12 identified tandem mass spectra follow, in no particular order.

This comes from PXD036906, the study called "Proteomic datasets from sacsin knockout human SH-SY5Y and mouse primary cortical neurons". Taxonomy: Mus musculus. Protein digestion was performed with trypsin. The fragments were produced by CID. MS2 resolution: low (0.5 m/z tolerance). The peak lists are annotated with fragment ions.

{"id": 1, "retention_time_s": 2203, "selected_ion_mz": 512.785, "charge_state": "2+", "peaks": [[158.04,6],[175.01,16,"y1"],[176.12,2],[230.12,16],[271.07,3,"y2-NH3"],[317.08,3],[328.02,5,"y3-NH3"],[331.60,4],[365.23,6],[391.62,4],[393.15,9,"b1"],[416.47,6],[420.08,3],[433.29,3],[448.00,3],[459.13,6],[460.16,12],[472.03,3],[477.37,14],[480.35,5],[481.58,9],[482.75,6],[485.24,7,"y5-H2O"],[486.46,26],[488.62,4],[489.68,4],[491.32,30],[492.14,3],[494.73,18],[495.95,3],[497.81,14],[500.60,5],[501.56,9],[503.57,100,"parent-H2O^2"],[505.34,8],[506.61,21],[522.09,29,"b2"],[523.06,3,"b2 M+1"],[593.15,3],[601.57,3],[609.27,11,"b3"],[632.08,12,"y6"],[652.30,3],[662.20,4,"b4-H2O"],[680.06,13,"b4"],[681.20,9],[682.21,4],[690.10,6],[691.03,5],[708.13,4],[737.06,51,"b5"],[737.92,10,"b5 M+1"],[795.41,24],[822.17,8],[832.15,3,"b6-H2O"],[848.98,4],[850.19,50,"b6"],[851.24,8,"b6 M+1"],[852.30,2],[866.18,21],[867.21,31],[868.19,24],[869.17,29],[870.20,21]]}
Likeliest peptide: (+229.16)-YESAGLR (confidence 99%)
Molecular formula: C42[13C]4H74N11[15N]O14; Bond coverage: 6 of 6; Observed mass: 1023.555 Da

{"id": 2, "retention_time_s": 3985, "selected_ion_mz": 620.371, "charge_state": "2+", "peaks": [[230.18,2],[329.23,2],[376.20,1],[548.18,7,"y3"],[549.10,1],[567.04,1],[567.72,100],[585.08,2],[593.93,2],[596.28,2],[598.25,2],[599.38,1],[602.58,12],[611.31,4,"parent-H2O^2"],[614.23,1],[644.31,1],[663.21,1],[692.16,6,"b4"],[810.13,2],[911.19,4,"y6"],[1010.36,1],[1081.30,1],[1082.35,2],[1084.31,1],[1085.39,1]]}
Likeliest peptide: (+229.16)-VTFDATK(+229.16) (confidence 90%)
Molecular formula: C51[13C]8H96N10[15N]2O16; Bond coverage: 2 of 6; Observed mass: 1238.727 Da

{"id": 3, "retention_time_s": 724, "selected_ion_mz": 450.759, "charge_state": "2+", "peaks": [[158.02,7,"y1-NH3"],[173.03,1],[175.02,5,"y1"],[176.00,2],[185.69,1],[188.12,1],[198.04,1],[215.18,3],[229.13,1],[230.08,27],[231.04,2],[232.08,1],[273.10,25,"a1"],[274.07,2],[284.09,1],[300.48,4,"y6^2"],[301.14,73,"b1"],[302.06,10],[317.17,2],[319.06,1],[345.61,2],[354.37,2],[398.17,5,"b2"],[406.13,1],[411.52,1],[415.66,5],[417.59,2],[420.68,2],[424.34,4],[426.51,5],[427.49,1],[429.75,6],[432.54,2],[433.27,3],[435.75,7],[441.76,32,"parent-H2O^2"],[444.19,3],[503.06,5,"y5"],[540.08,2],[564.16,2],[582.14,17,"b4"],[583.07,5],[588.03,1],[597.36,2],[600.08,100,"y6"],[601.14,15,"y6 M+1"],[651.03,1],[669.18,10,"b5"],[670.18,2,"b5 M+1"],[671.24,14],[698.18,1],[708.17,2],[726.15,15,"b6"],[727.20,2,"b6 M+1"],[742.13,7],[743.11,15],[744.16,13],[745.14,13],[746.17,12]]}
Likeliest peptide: (+229.16)-APPSSGR (confidence 98%)
Molecular formula: C35[13C]4H66N11[15N]O12; Bond coverage: 5 of 6; Observed mass: 899.503 Da

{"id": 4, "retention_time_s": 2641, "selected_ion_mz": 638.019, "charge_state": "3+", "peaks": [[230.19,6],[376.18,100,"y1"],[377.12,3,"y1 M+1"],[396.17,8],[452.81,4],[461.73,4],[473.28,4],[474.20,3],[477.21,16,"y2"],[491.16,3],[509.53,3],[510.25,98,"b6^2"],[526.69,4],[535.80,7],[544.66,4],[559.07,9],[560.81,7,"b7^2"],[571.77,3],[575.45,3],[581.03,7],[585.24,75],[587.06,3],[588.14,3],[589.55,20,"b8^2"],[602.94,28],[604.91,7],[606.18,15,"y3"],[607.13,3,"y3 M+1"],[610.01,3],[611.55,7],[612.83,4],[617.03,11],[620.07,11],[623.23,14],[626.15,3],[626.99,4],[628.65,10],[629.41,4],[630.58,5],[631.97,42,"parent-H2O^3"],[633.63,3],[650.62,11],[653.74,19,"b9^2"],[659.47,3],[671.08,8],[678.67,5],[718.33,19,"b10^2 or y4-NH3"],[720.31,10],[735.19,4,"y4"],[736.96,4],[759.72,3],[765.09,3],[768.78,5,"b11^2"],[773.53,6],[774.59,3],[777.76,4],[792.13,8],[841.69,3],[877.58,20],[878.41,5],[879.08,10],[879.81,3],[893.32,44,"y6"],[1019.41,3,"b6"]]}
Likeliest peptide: (+229.16)-LRYEIDTGEETK(+229.16) (confidence 99%)
Molecular formula: C78[13C]8H140N18[15N]2O28; Bond coverage: 6 of 11; Observed mass: 1911.035 Da

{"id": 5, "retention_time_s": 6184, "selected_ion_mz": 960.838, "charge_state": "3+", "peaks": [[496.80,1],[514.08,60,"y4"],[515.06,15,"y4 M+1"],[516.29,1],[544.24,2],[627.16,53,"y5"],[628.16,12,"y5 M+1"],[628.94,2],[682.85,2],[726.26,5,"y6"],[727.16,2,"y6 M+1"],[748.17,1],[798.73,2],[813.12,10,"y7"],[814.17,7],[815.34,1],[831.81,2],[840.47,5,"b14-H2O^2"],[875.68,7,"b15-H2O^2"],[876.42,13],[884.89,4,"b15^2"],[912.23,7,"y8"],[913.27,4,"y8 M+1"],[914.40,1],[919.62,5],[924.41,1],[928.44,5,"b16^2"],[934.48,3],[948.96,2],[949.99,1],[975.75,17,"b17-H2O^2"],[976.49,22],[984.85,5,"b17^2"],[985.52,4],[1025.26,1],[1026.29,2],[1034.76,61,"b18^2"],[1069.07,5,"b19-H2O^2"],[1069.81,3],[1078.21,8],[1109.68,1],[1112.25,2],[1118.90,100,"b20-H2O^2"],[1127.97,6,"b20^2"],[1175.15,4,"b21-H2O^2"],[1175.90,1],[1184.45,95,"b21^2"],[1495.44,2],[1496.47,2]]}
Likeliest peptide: (+229.16)-ASGVC(+57.02)IDSESFLTTASIVSVLPQNR (confidence 90%)
Molecular formula: C121[13C]4H207N32[15N]O42S; Bond coverage: 7 of 24; Observed mass: 2879.492 Da

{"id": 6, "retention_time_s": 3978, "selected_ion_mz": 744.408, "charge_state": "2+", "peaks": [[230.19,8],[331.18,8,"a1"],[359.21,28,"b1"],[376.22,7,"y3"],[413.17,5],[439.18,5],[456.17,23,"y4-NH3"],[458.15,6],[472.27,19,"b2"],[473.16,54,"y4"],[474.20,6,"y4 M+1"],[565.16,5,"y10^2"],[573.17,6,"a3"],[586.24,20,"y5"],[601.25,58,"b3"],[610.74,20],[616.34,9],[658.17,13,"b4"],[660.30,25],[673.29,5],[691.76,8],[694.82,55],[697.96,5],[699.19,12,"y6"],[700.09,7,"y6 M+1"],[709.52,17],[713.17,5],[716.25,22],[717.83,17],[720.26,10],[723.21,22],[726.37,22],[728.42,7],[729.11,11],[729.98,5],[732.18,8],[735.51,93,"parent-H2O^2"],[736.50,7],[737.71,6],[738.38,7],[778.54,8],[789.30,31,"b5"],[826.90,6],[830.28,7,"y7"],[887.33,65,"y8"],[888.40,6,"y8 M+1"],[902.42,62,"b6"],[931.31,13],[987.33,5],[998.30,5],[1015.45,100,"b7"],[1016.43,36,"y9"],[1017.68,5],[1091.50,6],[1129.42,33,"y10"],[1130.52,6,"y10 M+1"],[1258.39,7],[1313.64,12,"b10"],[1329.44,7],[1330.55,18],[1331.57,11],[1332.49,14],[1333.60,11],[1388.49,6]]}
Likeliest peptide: (+229.16)-ELEGMLLPSNR (confidence 99%)
Molecular formula: C61[13C]4H111N16[15N]O20S; Bond coverage: 9 of 10; Observed mass: 1486.801 Da

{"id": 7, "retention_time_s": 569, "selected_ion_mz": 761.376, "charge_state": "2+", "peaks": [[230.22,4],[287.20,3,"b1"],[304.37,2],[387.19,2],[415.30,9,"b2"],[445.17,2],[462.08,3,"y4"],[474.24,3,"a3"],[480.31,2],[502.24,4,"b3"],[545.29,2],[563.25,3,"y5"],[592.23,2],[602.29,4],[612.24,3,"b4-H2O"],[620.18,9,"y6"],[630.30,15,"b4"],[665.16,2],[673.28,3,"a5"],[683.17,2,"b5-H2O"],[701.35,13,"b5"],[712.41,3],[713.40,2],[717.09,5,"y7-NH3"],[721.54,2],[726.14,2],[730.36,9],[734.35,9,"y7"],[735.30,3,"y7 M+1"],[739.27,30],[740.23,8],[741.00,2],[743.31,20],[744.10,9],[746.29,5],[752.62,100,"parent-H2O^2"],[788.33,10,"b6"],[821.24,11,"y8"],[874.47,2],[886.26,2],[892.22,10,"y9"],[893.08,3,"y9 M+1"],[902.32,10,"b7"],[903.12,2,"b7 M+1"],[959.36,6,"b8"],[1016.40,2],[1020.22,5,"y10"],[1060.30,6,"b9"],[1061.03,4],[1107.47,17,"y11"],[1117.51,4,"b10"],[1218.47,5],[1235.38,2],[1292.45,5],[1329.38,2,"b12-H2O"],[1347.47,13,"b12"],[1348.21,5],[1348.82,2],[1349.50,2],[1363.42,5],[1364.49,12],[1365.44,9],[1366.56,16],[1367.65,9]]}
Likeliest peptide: (+229.16)-GQSQASNGTGTER (confidence 99%)
Molecular formula: C56[13C]4H101N20[15N]O25; Bond coverage: 11 of 12; Observed mass: 1520.737 Da

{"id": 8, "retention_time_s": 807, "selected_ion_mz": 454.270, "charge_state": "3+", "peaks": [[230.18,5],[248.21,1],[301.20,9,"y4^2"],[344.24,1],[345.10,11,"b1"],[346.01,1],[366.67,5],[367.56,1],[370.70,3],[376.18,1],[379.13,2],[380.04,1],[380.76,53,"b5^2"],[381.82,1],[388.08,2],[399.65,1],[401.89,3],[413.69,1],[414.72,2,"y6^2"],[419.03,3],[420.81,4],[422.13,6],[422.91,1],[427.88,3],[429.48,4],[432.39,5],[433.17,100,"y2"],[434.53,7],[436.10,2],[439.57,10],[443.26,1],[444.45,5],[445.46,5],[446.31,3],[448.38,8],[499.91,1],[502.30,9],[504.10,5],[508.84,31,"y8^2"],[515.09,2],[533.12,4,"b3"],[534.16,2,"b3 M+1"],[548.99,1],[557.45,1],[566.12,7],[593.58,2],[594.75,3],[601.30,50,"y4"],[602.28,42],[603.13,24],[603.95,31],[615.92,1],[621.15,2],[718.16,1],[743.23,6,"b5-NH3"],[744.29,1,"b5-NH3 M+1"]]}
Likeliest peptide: (+229.16)-DTSARPAGK(+229.16) (confidence 99%)
Molecular formula: C52[13C]8H103N15[15N]2O18; Bond coverage: 4 of 8; Observed mass: 1359.788 Da

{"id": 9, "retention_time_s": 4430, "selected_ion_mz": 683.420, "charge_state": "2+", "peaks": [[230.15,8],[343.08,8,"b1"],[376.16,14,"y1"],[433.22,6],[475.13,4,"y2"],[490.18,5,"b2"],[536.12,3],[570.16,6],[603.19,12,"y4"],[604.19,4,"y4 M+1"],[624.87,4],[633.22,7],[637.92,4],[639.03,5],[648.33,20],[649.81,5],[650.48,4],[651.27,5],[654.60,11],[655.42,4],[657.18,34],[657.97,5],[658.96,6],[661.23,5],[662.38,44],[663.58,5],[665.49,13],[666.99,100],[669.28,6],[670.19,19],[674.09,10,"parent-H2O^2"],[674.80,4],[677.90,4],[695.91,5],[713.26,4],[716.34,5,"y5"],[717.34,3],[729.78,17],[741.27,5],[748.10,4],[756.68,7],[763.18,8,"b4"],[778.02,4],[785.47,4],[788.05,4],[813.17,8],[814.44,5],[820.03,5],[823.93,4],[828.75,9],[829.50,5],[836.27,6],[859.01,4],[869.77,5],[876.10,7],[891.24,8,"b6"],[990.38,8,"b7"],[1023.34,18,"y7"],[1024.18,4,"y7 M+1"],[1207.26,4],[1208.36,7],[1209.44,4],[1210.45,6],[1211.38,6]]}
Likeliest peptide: (+229.16)-IFC(+57.02)LGAVK(+229.16) (confidence 99%)
Molecular formula: C58[13C]8H110N12[15N]2O14S; Bond coverage: 6 of 7; Observed mass: 1364.825 Da

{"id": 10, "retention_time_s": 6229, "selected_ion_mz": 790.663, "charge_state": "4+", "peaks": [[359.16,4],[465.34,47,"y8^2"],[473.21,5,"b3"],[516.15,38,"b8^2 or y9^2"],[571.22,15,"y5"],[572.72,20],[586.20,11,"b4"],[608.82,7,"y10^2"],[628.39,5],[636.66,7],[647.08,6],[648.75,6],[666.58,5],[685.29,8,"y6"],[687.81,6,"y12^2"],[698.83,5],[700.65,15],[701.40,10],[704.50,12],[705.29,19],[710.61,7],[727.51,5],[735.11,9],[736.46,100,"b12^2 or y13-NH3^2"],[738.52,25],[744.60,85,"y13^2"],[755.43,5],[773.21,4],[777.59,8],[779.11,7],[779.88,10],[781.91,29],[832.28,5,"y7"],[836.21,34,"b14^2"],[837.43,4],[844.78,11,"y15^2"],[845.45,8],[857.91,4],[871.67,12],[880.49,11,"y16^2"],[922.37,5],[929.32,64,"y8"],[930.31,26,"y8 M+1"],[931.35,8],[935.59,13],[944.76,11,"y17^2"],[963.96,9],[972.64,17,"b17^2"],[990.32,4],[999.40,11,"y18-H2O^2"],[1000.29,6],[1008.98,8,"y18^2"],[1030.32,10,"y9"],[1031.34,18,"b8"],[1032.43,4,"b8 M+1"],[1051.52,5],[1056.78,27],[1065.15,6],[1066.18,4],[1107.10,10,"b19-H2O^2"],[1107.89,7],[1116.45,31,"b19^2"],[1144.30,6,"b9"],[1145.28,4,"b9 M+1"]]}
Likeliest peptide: (+229.16)-SGVISDNELQQALSNGTWTPFNPVTVR (confidence 99%)
Molecular formula: C136[13C]4H220N37[15N]O45; Bond coverage: 15 of 26; Observed mass: 3158.623 Da

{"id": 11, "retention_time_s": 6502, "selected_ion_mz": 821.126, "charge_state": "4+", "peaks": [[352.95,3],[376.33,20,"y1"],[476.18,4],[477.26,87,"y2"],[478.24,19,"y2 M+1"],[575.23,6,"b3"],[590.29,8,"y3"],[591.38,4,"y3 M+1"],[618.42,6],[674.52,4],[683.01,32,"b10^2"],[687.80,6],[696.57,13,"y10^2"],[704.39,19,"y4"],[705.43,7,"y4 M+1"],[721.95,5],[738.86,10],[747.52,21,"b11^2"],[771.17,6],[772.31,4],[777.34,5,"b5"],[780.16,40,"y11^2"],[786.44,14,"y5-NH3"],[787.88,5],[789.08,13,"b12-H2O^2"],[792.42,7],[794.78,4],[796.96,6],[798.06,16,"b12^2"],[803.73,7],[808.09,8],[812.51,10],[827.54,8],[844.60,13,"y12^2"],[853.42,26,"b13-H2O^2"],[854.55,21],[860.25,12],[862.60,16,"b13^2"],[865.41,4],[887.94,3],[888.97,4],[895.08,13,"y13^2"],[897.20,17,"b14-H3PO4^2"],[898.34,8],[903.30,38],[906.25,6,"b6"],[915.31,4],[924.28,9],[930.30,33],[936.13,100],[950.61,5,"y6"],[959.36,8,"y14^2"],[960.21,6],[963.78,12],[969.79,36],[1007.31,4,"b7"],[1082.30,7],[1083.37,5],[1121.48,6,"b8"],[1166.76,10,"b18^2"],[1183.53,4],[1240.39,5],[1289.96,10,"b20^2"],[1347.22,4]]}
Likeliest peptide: (+229.16)-DVMSDETNNEETES(+79.97)PSQEFVNITK(+229.16) (confidence 85%); (+229.16)-DVMSDETNNEETESPS(+79.97)QEFVNITK(+229.16) (confidence 10%); (+229.16)-DVMSDETNNEET(+79.97)ESPSQEFVNITK(+229.16) (confidence 5%)
The peaks do not settle the modification site.
Molecular formula: C128[13C]8H216N31[15N]2O56PS; Bond coverage: 15 of 23; Observed mass: 3280.475 Da

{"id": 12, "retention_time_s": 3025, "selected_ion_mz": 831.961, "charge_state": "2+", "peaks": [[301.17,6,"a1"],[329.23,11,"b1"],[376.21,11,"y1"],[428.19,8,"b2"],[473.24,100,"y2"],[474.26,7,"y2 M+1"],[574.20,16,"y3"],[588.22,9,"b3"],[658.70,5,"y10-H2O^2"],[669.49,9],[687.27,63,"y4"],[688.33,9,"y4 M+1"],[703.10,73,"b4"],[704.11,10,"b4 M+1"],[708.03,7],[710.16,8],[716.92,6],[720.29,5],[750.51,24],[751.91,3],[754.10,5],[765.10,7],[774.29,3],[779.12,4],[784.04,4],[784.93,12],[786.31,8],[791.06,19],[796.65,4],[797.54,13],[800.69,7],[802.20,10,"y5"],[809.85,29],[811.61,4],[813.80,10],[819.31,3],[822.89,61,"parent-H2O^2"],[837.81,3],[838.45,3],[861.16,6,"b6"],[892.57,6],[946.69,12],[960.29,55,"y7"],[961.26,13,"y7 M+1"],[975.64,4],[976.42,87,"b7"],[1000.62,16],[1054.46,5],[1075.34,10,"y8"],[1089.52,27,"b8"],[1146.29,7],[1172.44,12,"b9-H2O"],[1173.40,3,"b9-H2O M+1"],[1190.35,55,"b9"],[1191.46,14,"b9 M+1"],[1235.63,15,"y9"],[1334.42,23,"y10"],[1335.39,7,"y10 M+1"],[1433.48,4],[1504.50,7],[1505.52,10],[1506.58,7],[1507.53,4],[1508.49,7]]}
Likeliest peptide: (+229.16)-VVC(+57.02)DGTDLTPK(+229.16) (confidence 99%)
Molecular formula: C66[13C]8H125N15[15N]2O23S; Bond coverage: 9 of 10; Observed mass: 1661.907 Da